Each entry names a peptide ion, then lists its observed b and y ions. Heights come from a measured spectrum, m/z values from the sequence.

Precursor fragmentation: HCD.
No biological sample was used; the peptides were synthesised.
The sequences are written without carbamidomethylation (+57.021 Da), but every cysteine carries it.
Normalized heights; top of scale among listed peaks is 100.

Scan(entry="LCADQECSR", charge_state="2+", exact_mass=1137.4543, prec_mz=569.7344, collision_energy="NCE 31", masses=np.array([865.347, 794.310, 274.122, 679.283, 1025.378, 513.192, 551.224, 422.182, 262.151, 345.159, 175.119, 460.186]), heights=np.array([100, 36, 27, 23, 19, 17, 13, 10, 4, 3, 2, 2]), annotation=["y7", "y6", "b2", "y5", "y8", "y8++", "y4", "y3", "y2", "b3", "y1", "b4"])

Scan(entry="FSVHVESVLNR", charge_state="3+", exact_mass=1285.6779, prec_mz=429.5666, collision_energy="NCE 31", masses=np.array([477.262, 717.389, 816.457, 402.246, 588.346, 570.303, 175.119, 289.162, 471.235, 501.314, 953.516, 786.378, 235.108, 526.796, 236.121, 885.446]), heights=np.array([100, 82, 69, 64, 47, 40, 23, 23, 16, 13, 10, 7, 5, 5, 3, 3]), annotation=["y8++", "y6", "y7", "y3", "y5", "b5", "y1", "y2", "b4", "y4", "y8", "b7", "b2", "y9++", "b4++", "b8"])

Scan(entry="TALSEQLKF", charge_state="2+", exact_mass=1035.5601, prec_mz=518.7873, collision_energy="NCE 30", masses=np.array([173.092, 864.483, 751.398, 294.181, 166.086, 664.366, 286.176, 432.745, 935.520, 407.265, 535.324, 743.393, 630.309, 268.166, 373.208, 502.251]), heights=np.array([100, 85, 70, 27, 19, 15, 13, 13, 11, 9, 7, 5, 4, 3, 3, 1]), annotation=["b2", "y7", "y6", "y2", "y1", "y5", "b3", "y7++", "y8", "y3", "y4", "b7", "b6", "y4++", "b4", "b5"])

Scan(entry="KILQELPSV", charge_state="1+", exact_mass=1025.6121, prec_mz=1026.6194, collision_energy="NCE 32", masses=np.array([725.456, 612.372, 302.171, 355.270, 483.329, 415.255, 822.508, 242.186, 909.540, 205.118, 672.356, 785.440]), heights=np.array([100, 38, 34, 10, 9, 8, 6, 5, 4, 2, 2, 1]), annotation=["b6", "b5", "y3", "b3", "b4", "y4", "b7", "b2", "b8", "y2", "y6", "y7"])

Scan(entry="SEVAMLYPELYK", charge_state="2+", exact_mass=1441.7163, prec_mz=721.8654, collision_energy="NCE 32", masses=np.array([217.082, 649.356, 316.150, 812.419, 1127.581, 925.503, 1056.543, 387.187, 423.260, 310.176, 1226.649, 518.228, 147.113, 552.303]), heights=np.array([100, 72, 47, 47, 29, 28, 25, 24, 12, 11, 7, 6, 5, 3]), annotation=["b2", "y5", "b3", "y6", "y9", "y7", "y8", "b4", "y3", "y2", "y10", "b5", "y1", "y4"])

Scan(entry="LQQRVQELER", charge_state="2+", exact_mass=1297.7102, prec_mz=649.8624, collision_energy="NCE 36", masses=np.array([175.119, 882.479, 1124.606, 417.246, 773.415, 674.347, 242.150, 995.563, 526.310, 546.288, 753.437, 304.162, 529.291, 441.743, 593.320, 625.378, 370.208, 377.222, 465.262]), heights=np.array([100, 56, 40, 38, 38, 32, 31, 18, 15, 14, 14, 12, 11, 9, 7, 7, 5, 3, 3]), annotation=["y1", "b7", "b9", "y3", "y6", "y5", "b2", "b8", "b4", "y4", "b6", "y2", "y8++", "b7++", "y9++", "b5", "b3", "b6++", "y7++"])

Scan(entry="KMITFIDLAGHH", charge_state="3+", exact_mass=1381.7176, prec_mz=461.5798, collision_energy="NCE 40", masses=np.array([156.077, 421.194, 621.343, 350.157, 649.305, 373.227, 474.274, 534.278, 293.136, 849.454, 260.143, 211.101, 267.643, 734.427, 762.389]), heights=np.array([100, 35, 34, 19, 18, 16, 12, 12, 11, 7, 5, 2, 2, 2, 2]), annotation=["y1", "y4", "b5", "y3", "y6", "b3", "b4", "y5", "y2", "b7", "b2", "y4++", "y5++", "b6", "y7"])

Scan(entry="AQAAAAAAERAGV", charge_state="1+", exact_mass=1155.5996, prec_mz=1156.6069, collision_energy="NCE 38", masses=np.array([271.140, 342.177, 200.103, 402.246, 413.214, 484.251, 911.469, 555.289, 602.326, 626.326, 673.363, 744.400, 815.437, 957.511, 886.474, 531.289, 1039.528, 755.368, 246.145]), heights=np.array([100, 80, 75, 74, 66, 60, 44, 38, 16, 15, 14, 12, 11, 10, 9, 8, 8, 6, 5]), annotation=["b3", "b4", "b2", "y4", "b5", "b6", "b10", "b7", "y6", "b8", "y7", "y8", "y9", "y11", "y10", "y5", "b12", "b9", "y3"])

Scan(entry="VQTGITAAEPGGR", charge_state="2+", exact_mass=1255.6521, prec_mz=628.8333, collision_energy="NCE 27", masses=np.array([1029.532, 758.379, 228.134, 386.215, 928.485, 657.331, 586.294, 515.257, 871.463, 329.182, 499.287, 579.299, 600.335, 671.372, 742.409]), heights=np.array([100, 97, 59, 44, 34, 31, 29, 18, 15, 14, 12, 5, 4, 3, 2]), annotation=["y11", "y8", "b2", "y4", "y10", "y7", "y6", "y5", "y9", "b3", "b5", "y12++", "b6", "b7", "b8"])

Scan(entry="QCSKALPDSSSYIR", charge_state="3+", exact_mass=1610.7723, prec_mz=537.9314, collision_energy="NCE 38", masses=np.array([712.362, 827.389, 924.442, 538.298, 625.330, 175.119, 451.266, 462.725, 288.203, 289.096, 575.261, 688.345, 1108.563, 1037.526, 376.129, 504.223]), heights=np.array([100, 74, 63, 57, 49, 37, 25, 21, 14, 7, 5, 5, 5, 4, 2, 2]), annotation=["y6", "y7", "y8", "y4", "y5", "y1", "y3", "y8++", "y2", "b2", "b5", "b6", "y10", "y9", "b3", "b4"])

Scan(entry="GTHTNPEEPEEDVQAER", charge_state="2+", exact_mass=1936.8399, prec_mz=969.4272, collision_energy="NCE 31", masses=np.array([1427.629, 1072.491, 296.135, 397.183, 511.226, 602.326, 1541.671, 1642.719, 1201.533, 846.395, 866.364, 1330.576, 375.199, 717.353, 890.393, 175.119, 503.257]), heights=np.array([100, 78, 37, 30, 30, 28, 28, 18, 13, 10, 10, 9, 7, 7, 7, 5, 5]), annotation=["y12", "y9", "b3", "b4", "b5", "y5", "y13", "y14", "y10", "y7", "b8", "y11", "y3", "y6", "y15++", "y1", "y4"])

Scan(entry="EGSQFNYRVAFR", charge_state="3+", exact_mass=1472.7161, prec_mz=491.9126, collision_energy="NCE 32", masses=np.array([536.788, 463.254, 406.232, 600.817, 644.333, 672.844, 492.293, 175.119, 393.224, 324.701, 322.187, 187.071]), heights=np.array([100, 47, 19, 19, 19, 16, 9, 7, 6, 5, 3, 2]), annotation=["y8++", "y7++", "y6++", "y9++", "y10++", "y11++", "y4", "y1", "y3", "y5++", "y2", "b2"])

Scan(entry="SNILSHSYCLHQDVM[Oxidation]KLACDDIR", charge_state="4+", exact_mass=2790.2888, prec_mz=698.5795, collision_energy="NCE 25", masses=np.array([835.372, 288.203, 826.384, 788.689, 202.082, 315.166, 749.325, 676.321, 759.678, 864.079, 740.350]), heights=np.array([100, 92, 42, 33, 25, 25, 25, 17, 17, 17, 8]), annotation=["b21+++", "y2", "y20+++", "y19+++", "b2", "b3", "y6", "y11++", "y18+++", "y21+++", "y12++"])

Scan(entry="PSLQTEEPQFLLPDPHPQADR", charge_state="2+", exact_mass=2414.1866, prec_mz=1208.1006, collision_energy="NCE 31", masses=np.array([820.406, 1032.486, 586.294, 1630.834, 426.235, 785.368, 175.119, 1145.570, 656.325, 1383.715, 298.176, 527.282, 1258.654, 1270.631, 185.092, 1157.547, 1405.722, 1595.795, 1759.876, 361.183, 882.420, 1829.907]), heights=np.array([100, 24, 20, 16, 12, 12, 8, 8, 5, 5, 4, 4, 4, 4, 3, 3, 3, 3, 3, 1, 1, 1]), annotation=["y7", "y9", "y5", "y14", "b4", "b7", "y1", "y10", "b6", "b12", "b3", "b5", "y11", "b11", "b2", "b10", "y12", "b14", "y15", "y3", "b8", "b16"])